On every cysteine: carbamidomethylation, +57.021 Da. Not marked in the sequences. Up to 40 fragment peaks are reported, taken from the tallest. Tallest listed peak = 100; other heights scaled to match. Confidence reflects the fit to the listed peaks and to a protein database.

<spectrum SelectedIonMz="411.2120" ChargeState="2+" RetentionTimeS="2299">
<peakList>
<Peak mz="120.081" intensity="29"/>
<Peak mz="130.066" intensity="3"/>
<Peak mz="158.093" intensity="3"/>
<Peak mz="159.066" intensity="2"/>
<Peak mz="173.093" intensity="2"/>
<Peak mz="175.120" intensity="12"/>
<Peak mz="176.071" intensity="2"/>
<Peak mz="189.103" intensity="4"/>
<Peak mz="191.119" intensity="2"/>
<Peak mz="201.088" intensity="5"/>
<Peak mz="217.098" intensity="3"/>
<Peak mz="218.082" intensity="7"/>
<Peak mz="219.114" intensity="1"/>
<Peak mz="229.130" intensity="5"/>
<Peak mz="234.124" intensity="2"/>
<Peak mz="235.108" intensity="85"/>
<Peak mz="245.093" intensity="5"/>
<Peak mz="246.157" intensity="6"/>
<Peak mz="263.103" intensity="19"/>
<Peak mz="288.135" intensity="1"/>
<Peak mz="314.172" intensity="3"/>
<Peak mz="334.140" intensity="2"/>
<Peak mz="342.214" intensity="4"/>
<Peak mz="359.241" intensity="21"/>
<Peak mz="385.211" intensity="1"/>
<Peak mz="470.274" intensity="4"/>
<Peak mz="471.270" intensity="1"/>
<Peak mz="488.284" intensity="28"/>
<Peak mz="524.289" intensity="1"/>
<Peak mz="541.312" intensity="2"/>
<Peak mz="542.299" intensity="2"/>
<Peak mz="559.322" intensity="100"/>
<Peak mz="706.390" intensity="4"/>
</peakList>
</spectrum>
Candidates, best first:
  N(deam)FAELAR (confidence 0.99)
Mass error: +1.9 ppm | Intensity explained: 93% | Backbone bonds with an ion: 6 of 6
Peak identities: 120.081 = imm F | 158.093 = y1-NH3 | 173.093 = AE-CO internal | 175.120 = y1 | 191.119 = FA-CO internal | 201.088 = AE internal | 219.114 = FA internal | 229.130 = y2-NH3 | 235.108 = a2 | 245.093 = b2-H2O | 246.157 = y2 | 263.103 = b2 | 314.172 = AEL internal | 334.140 = b3 | 342.214 = y3-NH3 | 359.241 = y3 | 385.211 = AELA internal | 470.274 = y4-H2O | 488.284 = y4 | 541.312 = y5-H2O | 542.299 = y5-NH3 | 559.322 = y5 | 706.390 = y6

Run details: The biological material was derived from Homo sapiens. Enzymatic digestion was performed using trypsin. The fragments were produced by HCD.